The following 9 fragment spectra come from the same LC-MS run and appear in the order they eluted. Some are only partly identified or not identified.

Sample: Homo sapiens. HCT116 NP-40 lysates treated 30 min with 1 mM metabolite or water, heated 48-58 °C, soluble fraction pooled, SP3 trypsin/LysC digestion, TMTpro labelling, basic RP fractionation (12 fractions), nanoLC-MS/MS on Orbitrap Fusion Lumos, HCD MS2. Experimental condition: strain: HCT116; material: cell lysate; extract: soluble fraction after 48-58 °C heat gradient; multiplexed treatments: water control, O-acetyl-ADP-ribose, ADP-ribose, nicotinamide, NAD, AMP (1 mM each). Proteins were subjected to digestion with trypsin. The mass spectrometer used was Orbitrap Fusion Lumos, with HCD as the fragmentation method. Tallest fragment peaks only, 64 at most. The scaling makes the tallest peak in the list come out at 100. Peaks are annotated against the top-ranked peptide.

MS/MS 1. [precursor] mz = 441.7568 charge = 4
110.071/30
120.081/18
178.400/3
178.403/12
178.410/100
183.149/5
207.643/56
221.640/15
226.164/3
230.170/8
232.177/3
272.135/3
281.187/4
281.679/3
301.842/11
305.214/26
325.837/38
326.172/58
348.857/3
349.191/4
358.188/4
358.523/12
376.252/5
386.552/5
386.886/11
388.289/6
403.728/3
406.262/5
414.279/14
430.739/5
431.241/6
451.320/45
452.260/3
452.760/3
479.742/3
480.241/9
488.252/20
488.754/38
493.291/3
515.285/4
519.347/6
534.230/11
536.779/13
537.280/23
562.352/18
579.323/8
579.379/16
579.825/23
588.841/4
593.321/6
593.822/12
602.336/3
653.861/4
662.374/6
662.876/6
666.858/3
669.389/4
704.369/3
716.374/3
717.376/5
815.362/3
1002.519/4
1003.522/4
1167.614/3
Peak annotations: y1 +K(tmtpro) (451.320) | y1++ (226.164) | y2 +Q (579.379) | b1++ +(tmtpro)-H (221.640) | b3 +FD (704.369) | b4++ +R (430.739) | b5++ +D (488.252) | b5+++ (325.837) | b6++ +P (536.779) | b6+++ (358.188) | b7++ +L (593.321) | y2-NH3 (562.352) | y2-NH3++ (281.679) | y7-NH3++ (579.825) | b5-NH3++ (479.742) | b7-H2O (1167.614) | a1 (414.279) | internal DPL (326.172) | internal FDRD (534.230) | H immonium (110.071) | F immonium (120.081) | tag ion (305.214)
First choice: (tmtpro)-HFDRDPLQK(tmtpro) (firm, 99%)
Protein's organism: Homo sapiens; Observed mass: 1762.998 Da

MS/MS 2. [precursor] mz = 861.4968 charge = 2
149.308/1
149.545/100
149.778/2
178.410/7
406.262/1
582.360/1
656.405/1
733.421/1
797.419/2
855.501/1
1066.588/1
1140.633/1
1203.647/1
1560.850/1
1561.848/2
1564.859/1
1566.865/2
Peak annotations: y2 +MK(tmtpro) (582.360) | y7 (1066.588) | y8 +H (1203.647) | b1 +(tmtpro)-T (406.262) | b3 +LH (656.405) | b5 +AQ (855.501) | b8 +VAD (1140.633)
First choice: (tmtpro)-TLHAQVADMK(tmtpro) (good, 90%)
Protein's organism: Homo sapiens; Observed mass: 1720.979 Da

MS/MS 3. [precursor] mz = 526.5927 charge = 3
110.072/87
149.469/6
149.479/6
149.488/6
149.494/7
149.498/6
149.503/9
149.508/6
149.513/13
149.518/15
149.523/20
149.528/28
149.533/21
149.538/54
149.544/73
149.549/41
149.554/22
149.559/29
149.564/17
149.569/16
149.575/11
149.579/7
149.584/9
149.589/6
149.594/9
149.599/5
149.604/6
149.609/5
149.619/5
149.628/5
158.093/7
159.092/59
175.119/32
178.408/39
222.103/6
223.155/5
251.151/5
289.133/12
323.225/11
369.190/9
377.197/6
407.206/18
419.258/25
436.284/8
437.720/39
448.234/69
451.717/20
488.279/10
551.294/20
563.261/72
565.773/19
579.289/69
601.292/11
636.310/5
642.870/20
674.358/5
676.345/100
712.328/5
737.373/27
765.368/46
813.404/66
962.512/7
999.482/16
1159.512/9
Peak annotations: y1 +R (175.119) | y3 +AM (377.197) | y4 +A (448.234) | y5 +D (563.261) | y6 +L (676.345) | y7 +H (813.404) | y7++ (407.206) | y8 +W (999.482) | y9 +C(cam) (1159.512) | b1 +(tmtpro)-N (419.258) | b2 +C(cam) (579.289) | b3 +W (765.368) | b4++ +H (451.717) | b6++ +LD (565.773) | b7++ +A (601.292) | y1-NH3 (158.093) | y2-NH3 (289.133) | a2 (551.294) | a3 (737.373) | internal HL-CO (223.155) | internal HL (251.151) | H immonium (110.072) | W immonium (159.092)
First choice: (tmtpro)-NC(cam)WHLDAAMR (firm, 99%)
Protein's organism: Homo sapiens; Observed mass: 1576.756 Da

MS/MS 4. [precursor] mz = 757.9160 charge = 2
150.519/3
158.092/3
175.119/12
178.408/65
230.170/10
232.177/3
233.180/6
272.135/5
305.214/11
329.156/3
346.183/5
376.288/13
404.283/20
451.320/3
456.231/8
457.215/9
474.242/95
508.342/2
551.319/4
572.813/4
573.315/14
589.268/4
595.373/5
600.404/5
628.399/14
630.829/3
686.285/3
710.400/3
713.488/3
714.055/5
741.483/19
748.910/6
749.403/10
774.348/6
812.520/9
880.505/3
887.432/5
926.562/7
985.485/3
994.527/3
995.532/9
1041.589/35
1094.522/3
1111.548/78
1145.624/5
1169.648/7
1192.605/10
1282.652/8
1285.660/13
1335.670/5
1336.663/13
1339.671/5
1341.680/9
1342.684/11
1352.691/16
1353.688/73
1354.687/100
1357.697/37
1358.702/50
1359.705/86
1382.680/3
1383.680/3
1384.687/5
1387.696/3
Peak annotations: y1 +R (175.119) | y3 +GN (346.183) | y4 +Q (474.242) | y5 +D (589.268) | y7 +AN (774.348) | y8 +I (887.432) | y10 +E(-h2o)I (1111.548) | b1 +(tmtpro)-V (404.283) | b3 +E(-h2o)I (628.399) | b4 +I (741.483) | b5 +A (812.520) | b6 +N (926.562) | b7 +D (1041.589) | b8 +Q (1169.648) | y1-NH3 (158.092) | y2-NH3 (272.135) | y3-NH3 (329.156) | y4-H2O (456.231) | y4-NH3 (457.215) | y6-NH3 (686.285) | y10-NH3 (1094.522) | a1 (376.288) | a3 (600.404) | a4 (713.488) | precursor-H2O++ (748.910) | precursor-NH3++ (749.403) | tag ion (305.214)
First choice: (tmtpro)-VE(-h2o)IIANDQGNR (good, 85%) / (tmtpro)-VE(-h2o)ILANDQGNR (speculative, 5%)
The I/L forms fit the peaks equally well.
Observed mass: 1513.817 Da

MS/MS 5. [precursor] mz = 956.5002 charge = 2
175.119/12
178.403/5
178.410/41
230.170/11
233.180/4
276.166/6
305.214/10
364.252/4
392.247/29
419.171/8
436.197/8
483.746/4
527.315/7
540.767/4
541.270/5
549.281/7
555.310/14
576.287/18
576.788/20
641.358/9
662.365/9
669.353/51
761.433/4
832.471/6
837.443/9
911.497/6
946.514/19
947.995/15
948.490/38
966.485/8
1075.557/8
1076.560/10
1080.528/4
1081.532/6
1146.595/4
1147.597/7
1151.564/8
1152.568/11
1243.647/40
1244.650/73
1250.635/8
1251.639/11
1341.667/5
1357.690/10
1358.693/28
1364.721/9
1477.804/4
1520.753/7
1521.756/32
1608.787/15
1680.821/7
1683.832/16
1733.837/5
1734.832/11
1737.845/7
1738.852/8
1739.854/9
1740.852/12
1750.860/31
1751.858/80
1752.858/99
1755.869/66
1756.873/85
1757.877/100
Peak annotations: y1 +R (175.119) | y2 +T (276.166) | y3 +C(cam) (436.197) | y4 +L (549.281) | y5 +L (662.365) | y6 +V (761.433) | y7 +A (832.471) | y8 +N (946.514) | y9 +E (1075.557) | y10 +A (1146.595) | y11 +P (1243.647) | y12 +N (1357.690) | y13 +Y (1520.753) | b1 +(tmtpro)-S (392.247) | b2 +Y (555.310) | b3 +N (669.353) | b5 +PA (837.443) | b6 +E (966.485) | b7 +N (1080.528) | b8 +A (1151.564) | b9 +V (1250.635) | y3-NH3 (419.171) | a1 (364.252) | a2 (527.315) | a3 (641.358) | precursor-NH3++ (947.995) | tag ion (305.214) | y9 M+1 (1076.560) | b8 M+1 (1152.568) | b9 M+1 (1251.639)
First choice: (tmtpro)-SYNPAENAVLLC(cam)TR (firm, 99%)
Protein's organism: Homo sapiens; Observed mass: 1910.986 Da

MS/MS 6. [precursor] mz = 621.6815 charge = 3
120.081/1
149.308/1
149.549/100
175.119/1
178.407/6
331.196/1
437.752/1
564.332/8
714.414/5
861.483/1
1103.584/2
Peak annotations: y1 +R (175.119) | y6 (714.414) | y7 +F (861.483) | y11 (1103.584) | b3 +(tmtpro)-STA (564.332) | F immonium (120.081)
First choice: (tmtpro)-STAPVGGGAFPTIVER (good, 90%)
Protein's organism: Homo sapiens; Observed mass: 1862.023 Da

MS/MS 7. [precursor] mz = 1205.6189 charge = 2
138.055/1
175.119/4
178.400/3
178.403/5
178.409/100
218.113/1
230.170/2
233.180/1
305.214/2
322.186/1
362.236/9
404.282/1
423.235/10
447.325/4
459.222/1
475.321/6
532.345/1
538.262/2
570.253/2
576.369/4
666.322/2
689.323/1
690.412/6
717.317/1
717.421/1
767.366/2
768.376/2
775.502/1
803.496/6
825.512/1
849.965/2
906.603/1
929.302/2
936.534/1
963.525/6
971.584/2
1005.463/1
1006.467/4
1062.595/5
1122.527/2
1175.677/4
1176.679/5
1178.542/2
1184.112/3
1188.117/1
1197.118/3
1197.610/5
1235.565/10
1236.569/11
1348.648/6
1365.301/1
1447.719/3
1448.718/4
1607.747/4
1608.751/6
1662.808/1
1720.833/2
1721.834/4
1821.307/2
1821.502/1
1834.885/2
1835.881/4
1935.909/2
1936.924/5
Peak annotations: y1 +R (175.119) | y2 +F (322.186) | y3 +T (423.235) | y4 +D (538.262) | y6 +GA (666.322) | y7 +T (767.366) | y12 (1178.542) | y13 +G (1235.565) | y14 +I (1348.648) | y15 +V (1447.719) | y16 +C(cam) (1607.747) | y17 +L (1720.833) | y18 +N (1834.885) | y19 +T (1935.909) | b1 +(tmtpro)-G (362.236) | b2 +I (475.321) | b3 +T (576.369) | b4 +N (690.412) | b5 +L (803.496) | b6 +C(cam) (963.525) | b7 +V (1062.595) | b8 +I (1175.677) | a2 (447.325) | a5 (775.502) | precursor-NH3++ (1197.118) | tag ion (305.214) | b8 M+1 (1176.679) | precursor-NH3++ M+1 (1197.610) | y13 M+1 (1236.569) | y15 M+1 (1448.718) | y16 M+1 (1608.751) | y17 M+1 (1721.834)
First choice: (tmtpro)-GITNLC(cam)VIGGD(-h2o)GSLTGADTFR (tentative, 55%) / (tmtpro)-GITNLC(cam)VIGGDGS(-h2o)LTGADTFR (speculative, 30%) / anything else (speculative, 15%)
Localization is not certain.
Protein's organism: Homo sapiens; Observed mass: 2409.223 Da

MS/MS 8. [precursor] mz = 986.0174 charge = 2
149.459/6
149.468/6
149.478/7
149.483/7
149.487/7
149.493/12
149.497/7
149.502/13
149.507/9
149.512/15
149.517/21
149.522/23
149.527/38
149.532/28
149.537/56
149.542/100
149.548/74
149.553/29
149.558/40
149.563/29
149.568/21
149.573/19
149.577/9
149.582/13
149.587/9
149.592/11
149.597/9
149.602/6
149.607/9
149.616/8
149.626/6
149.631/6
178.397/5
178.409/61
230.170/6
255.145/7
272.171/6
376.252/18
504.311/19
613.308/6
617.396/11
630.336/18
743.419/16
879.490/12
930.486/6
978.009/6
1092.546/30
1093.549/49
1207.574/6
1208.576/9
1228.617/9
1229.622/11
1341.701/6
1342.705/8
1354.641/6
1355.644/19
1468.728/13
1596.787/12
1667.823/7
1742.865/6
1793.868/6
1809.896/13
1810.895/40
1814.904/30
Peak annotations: y2 +PR (272.171) | y5 +PNF (630.336) | y6 +I (743.419) | y9 +YGE (1092.546) | y10 +D (1207.574) | y11 +F (1354.641) | b1 +(tmtpro)-A (376.252) | b2 +Q (504.311) | b3 +I (617.396) | b5 +FD (879.490) | b8 +YGE (1228.617) | b9 +I (1341.701) | y2-NH3 (255.145) | y5-NH3 (613.308) | b8 M+1 (1229.622) | b9 M+1 (1342.705)
First choice: (tmtpro)-AQIFDYGEIPNFPR (good, 90%)
Protein's organism: Homo sapiens; Observed mass: 1970.020 Da

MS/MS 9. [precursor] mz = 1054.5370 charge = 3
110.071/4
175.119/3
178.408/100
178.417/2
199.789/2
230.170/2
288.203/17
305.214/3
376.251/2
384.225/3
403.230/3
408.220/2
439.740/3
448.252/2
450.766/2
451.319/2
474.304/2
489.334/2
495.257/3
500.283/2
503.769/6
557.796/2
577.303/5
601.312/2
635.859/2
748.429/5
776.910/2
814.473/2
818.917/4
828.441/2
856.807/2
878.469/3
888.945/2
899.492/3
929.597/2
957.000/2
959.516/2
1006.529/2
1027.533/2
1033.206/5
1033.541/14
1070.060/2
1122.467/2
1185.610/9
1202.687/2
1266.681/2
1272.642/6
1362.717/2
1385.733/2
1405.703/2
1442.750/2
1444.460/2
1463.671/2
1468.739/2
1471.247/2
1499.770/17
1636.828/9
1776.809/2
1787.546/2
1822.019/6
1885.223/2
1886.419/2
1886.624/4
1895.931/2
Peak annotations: y1 +R (175.119) | y2 +I (288.203) | y3 +D (403.230) | y8 (959.516) | y10 +PE (1185.610) | y11 +S (1272.642) | y12 +L (1385.733) | y13 +G (1442.750) | y14 +G (1499.770) | y15 +H (1636.828) | y15++ (818.917) | y17 +C(cam)V (1895.931) | b1 +(tmtpro)-A (376.251) | b2 +L (489.334) | b5 +M(ox)NQ (878.469) | b6 +Q (1006.529) | b8 +FL (1266.681) | b13++ (888.945) | b5-CH4SO (814.473) | b8-CH4SO (1202.687) | b9-CH4SO (1362.717) | precursor-CH4SO+++ (1033.206) | H immonium (110.071) | tag ion (305.214) | precursor-CH4SO+++ M+1 (1033.541)
First choice: (tmtpro)-ALM(ox)NQQFLC(cam)VHGGLSPEINTLDDIR (firm, 99%)
Protein's organism: Homo sapiens; Observed mass: 3160.589 Da